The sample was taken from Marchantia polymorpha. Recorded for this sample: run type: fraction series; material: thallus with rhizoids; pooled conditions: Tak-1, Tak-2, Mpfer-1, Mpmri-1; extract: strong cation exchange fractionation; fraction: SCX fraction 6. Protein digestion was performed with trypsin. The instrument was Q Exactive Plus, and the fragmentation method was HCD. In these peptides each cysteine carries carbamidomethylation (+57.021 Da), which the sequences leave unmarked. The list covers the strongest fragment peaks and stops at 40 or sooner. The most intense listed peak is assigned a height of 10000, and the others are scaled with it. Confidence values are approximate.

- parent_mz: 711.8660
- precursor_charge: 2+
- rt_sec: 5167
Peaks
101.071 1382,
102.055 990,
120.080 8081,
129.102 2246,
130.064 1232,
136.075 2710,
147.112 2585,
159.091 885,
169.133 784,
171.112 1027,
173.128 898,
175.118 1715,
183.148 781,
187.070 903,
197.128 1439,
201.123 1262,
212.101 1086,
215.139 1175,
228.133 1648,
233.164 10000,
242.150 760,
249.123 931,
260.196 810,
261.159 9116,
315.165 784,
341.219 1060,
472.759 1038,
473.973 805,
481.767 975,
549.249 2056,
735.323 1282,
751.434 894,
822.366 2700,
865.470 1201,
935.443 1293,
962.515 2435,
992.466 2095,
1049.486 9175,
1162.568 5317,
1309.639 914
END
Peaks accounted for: 147.112 y1+ | 549.249 y5+ | 735.323 y6+ | 822.366 y7+ | 935.443 y8+ | 992.466 y9+ | 1049.486 y10+ | 1162.568 y11+ | 1309.639 y12+ | 261.159 b2+ | 129.102 y1-H2O+ | 233.164 a2+ | 171.112 IG internal | 173.128 LS-CO internal | 201.123 LS internal | 228.133 IGG internal | 315.165 GGLS internal | 341.219 IGGL internal | 102.055 Imm-E | 120.080 Imm-F | 159.091 Imm-W
First choice: LFIGGLSWGTDEK
Match probability: 99%
Modifications: none; Molecular formula: C66H99N15O20; Monoisotopic mass: 1421.7191 Da; Mass error: -1.1 ppm; Bonds covered: 9 of 12